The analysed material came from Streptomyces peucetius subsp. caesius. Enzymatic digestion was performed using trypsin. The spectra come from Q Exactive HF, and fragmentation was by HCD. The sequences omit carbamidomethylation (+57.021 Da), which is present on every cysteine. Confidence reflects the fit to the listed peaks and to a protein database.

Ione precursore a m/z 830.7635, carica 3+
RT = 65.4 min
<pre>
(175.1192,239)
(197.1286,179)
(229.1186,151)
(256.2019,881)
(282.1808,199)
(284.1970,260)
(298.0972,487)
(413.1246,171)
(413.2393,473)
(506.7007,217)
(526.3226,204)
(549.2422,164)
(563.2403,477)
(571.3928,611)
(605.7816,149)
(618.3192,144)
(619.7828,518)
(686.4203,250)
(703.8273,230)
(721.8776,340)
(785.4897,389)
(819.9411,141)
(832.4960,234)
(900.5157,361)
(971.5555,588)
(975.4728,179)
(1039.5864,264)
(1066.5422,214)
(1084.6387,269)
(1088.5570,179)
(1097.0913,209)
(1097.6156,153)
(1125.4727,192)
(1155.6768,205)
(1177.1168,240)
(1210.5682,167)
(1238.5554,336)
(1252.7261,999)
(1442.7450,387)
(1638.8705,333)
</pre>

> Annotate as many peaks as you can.
175.1192 → y1 +R
571.3928 → y5
686.4203 → y6 +D
785.4897 → y7 +V
900.5157 → y8 +D
971.5555 → y9 +A
1084.6387 → y10 +I
1155.6768 → y11 +A
1252.7261 → y12 +P
1039.5864 → y20^2
1097.0913 → y21^2 +N(+0.98)
1177.1168 → y22^2 +C
298.0972 → b2 +HC
413.1246 → b3 +N(+0.98)
506.7007 → b9^2
1125.4727 → b10 +L
563.2403 → b10^2
1238.5554 → b11 +I
619.7828 → b11^2
703.8273 → b13^2 +PA
1210.5682 → a11
282.1808 → internal IPA
413.2393 → internal DAIL

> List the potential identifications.
HCN(+0.98)GADRAELIPAIADVDAILVR
Confidence: very high, 99%
Not ruled out: nothing close

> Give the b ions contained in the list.
b2, b3, b9, b10, b11 and b13.

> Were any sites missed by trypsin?
missed=1; after R7.

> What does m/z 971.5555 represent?
m/z 971.5555 is due to y9, that is, the last 9 residues (ADVDAILVR), charge 1+.